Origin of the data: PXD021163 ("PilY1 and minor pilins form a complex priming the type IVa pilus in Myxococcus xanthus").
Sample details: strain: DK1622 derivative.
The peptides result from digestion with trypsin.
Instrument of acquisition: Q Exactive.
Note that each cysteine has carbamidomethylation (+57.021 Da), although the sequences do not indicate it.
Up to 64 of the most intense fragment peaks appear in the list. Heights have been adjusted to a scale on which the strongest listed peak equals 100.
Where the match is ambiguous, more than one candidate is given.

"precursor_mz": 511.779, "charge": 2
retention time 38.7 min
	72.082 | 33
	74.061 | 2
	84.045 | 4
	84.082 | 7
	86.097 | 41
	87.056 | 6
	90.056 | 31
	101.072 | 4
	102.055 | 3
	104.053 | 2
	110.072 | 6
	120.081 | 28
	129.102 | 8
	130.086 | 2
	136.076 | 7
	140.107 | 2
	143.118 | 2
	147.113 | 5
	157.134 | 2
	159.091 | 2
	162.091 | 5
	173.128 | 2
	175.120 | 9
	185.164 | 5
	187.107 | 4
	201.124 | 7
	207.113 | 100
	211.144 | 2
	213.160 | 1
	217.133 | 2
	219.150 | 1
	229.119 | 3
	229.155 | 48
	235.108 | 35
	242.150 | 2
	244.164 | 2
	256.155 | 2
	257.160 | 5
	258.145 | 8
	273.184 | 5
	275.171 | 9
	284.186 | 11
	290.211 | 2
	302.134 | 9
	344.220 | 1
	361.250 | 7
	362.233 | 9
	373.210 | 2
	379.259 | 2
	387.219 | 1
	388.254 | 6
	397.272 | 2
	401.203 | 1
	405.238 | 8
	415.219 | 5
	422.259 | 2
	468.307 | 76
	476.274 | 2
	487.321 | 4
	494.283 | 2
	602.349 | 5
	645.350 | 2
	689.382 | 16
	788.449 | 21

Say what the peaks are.
| m/z | ion |
|---|---|
| 72.082 | V immonium |
| 84.045 | Q-17 immonium |
| 84.082 | K-17 immonium |
| 86.097 | L/I immonium |
| 101.072 | Q immonium |
| 120.081 | F immonium |
| 129.102 | y1-18 |
| 130.086 | y1-17 |
| 147.113 | y1 |
| 185.164 | int VL-28 |
| 187.107 | int VS |
| 207.113 | a2 |
| 213.160 | int VL |
| 235.108 | b2 |
| 242.150 | int LQ |
| 244.164 | y4(2+) |
| 257.160 | y2-18 |
| 258.145 | y2-17 |
| 275.171 | y2 |
| 302.134 | int VSD |
| 388.254 | y3 |
| 401.203 | int VSDV |
| 415.219 | int SDVL |
| 487.321 | y4 |
| 602.349 | y5 |
| 689.382 | y6 |
| 788.449 | y7 |

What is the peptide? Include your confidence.
  SFVSDVLQK	confident, 99%